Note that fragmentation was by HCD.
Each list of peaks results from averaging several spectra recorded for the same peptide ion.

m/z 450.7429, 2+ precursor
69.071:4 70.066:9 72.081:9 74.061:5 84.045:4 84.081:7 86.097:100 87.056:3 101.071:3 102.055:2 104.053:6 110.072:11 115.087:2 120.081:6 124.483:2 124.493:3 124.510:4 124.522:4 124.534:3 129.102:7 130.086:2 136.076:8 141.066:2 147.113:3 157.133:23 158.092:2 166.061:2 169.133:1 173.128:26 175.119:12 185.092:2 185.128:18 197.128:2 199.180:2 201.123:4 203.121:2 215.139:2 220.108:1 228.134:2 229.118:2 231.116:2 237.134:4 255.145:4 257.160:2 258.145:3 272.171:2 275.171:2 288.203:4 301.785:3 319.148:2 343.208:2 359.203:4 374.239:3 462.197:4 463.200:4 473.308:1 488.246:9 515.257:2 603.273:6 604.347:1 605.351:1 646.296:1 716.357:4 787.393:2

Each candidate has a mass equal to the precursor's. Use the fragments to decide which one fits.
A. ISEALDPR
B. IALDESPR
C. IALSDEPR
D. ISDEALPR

Answer: B

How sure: 99%
Marked peaks: 175.119 [y1], 272.171 [y2], 359.203 [y3], 488.246 [y4], 603.273 [y5], 716.357 [y6], 787.393 [y7], 185.128 [b2], 158.092 [y1-NH3], 255.145 [y2-NH3], 157.133 [a2], 185.092 [internal-SP], 201.123 [internal-LD-CO], 229.118 [internal-LD], 70.066 [Imm-P], 84.045 [Imm-E-H2O], 86.097 [Imm-L/I], 102.055 [Imm-E]